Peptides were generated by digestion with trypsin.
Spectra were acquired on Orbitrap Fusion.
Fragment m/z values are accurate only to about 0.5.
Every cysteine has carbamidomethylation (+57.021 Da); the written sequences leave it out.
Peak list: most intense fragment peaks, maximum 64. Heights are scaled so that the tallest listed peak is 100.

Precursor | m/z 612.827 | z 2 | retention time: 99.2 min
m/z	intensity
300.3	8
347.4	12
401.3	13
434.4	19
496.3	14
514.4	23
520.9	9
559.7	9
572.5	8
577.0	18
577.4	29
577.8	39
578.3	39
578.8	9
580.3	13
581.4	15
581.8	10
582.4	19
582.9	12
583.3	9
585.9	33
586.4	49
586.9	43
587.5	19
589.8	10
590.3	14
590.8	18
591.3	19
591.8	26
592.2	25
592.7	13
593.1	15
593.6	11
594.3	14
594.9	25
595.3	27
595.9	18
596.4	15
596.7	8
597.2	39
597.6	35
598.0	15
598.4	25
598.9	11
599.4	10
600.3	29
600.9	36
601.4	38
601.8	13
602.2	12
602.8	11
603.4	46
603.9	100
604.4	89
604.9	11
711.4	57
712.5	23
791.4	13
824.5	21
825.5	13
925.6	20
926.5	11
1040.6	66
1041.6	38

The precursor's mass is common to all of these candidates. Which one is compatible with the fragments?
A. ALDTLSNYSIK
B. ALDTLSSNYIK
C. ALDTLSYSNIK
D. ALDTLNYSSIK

Answer D: ALDTLNYSSIK. Matched b and y ions per candidate: 11 for A, 10 for B, 10 for C and 13 for D.

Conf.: 0.99
Peak assignments:
  347.4 y3
  434.4 y4
  597.2 y5
  711.4 y6
  824.5 y7
  925.6 y8
  1040.6 y9
  520.9 y9++
  577.4 y10++
  300.3 b3
  401.3 b4
  514.4 b5
  791.4 b7
  580.3 y5-NH3
  496.3 b5-H2O
  603.9 p-H2O++
  712.5 y6 isotope
  825.5 y7 isotope
  926.5 y8 isotope
  1041.6 y9 isotope